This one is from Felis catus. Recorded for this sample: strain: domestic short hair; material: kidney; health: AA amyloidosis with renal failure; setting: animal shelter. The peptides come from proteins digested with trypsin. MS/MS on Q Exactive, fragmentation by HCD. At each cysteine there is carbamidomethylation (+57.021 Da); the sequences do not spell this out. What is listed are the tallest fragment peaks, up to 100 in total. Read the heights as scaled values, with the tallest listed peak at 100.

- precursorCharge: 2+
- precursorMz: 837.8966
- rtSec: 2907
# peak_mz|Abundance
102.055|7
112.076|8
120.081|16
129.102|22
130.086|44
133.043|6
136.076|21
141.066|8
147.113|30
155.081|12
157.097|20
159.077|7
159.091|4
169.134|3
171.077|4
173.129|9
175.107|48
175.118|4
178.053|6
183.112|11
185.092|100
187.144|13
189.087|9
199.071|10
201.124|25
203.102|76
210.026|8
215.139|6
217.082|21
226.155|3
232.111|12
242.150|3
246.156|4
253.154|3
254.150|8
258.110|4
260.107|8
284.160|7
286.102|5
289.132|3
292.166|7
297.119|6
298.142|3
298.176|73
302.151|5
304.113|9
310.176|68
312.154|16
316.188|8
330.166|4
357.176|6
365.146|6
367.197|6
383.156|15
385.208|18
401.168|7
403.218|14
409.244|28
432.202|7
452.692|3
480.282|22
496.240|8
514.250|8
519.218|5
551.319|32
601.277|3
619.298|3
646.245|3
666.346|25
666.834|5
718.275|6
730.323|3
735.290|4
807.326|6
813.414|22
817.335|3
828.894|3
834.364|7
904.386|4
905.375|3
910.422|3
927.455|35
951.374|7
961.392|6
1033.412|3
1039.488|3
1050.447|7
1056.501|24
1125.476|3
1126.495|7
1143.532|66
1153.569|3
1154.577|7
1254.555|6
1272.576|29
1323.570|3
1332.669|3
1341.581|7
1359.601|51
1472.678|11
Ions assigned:
147.113,y1+ +K
310.176,y2+ +Y
409.244,y3+ +V
480.282,y4+ +A
551.319,y5+ +A
666.346,y6+ +D
813.414,y7+ +F
927.455,y8+ +N
1056.501,y9+ +E
1143.532,y10+ +S
1272.576,y11+ +E
1359.601,y12+ +S
1472.678,y13+ +L
203.102,b2+ +TT
316.188,b3+ +L
403.218,b4+ +S
619.298,b6+ +ES
129.102,y1-H2O+
130.086,y1-NH3+
292.166,y2-H2O+
910.422,y8-NH3+
1126.495,y10-NH3+
1254.555,y11-H2O+
185.092,b2-H2O+
298.176,b3-H2O+
385.208,b4-H2O+
514.250,b5-H2O+
601.277,b6-H2O+
730.323,b7-H2O+
175.107,a2+
828.894,prec-H2O++
173.129,LS-CO internal
183.112,LS-H2O internal
187.144,TL-CO internal
189.087,SE-CO internal
199.071,SE-H2O internal
201.124,LS internal
215.139,TL internal
217.082,SE internal
242.150,AAV internal
258.110,DAA internal
286.102,SES-H2O internal
304.113,SES internal
312.154,LSE-H2O internal
330.166,LSE internal
357.176,DAAV internal
102.055,immonium E
120.081,immonium F
136.076,immonium Y
Interpretation: TTLSESENFDAAVYK [99%]
Modifications: none; Formula: C73H111N17O28; Theoretical neutral mass: 1673.7784 Da; Precursor mass error: +0.1 ppm; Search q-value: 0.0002